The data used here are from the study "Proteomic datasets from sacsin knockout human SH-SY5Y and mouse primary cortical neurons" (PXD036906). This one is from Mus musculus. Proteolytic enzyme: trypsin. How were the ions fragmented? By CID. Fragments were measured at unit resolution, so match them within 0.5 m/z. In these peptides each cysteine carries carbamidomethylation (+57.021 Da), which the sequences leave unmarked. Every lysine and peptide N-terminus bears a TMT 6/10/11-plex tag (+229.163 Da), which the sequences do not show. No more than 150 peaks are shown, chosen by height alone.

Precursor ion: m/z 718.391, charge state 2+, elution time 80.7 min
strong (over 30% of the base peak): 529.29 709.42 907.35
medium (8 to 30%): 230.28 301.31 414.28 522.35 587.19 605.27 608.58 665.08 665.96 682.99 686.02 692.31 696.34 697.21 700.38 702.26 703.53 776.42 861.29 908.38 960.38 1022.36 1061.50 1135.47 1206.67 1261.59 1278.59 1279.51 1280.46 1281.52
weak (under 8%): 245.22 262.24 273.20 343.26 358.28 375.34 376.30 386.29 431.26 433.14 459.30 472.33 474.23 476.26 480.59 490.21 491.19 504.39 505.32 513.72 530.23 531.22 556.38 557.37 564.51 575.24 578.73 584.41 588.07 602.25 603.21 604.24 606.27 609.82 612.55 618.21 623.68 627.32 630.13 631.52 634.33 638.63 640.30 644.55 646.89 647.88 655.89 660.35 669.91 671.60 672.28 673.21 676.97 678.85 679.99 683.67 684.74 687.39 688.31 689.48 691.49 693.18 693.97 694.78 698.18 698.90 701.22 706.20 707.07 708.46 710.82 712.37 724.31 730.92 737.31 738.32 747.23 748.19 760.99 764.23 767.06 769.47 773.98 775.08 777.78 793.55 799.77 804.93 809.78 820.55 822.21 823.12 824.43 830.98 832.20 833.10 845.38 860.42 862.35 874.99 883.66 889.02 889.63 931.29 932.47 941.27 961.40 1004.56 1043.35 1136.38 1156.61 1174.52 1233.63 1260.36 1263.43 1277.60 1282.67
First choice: AIDMSNVTLSR (near certain)
Modifications: only the fixed ones | Calculated mass: 1434.7704 Da | Bonds covered: 10 of 10 | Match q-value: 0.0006 | Taxon: Mus musculus
Peak annotations:
- 476.26: y(4)
- 575.24: y(5)
- 776.42: y(7)
- 907.35: y(8)
- 1022.36: y(9)
- 1135.47: y(10)
- 301.31: b(1)
- 414.28: b(2)
- 529.29: b(3)
- 660.35: b(4)
- 747.23: b(5)
- 861.29: b(6)
- 960.38: b(7)
- 1061.50: b(8)
- 1174.52: b(9)
- 1261.59: b(10)
- 672.28: y(6)-NH3
- 1156.61: b(9)-H2O
- 273.20: a(1)
- 386.29: a(2)
- 709.42: p-H2O++
- 530.23: b(3) M+1
- 748.19: b(5) M+1
- 862.35: b(6) M+1
- 908.38: y(8) M+1
- 961.40: b(7) M+1
- 1136.38: y(10) M+1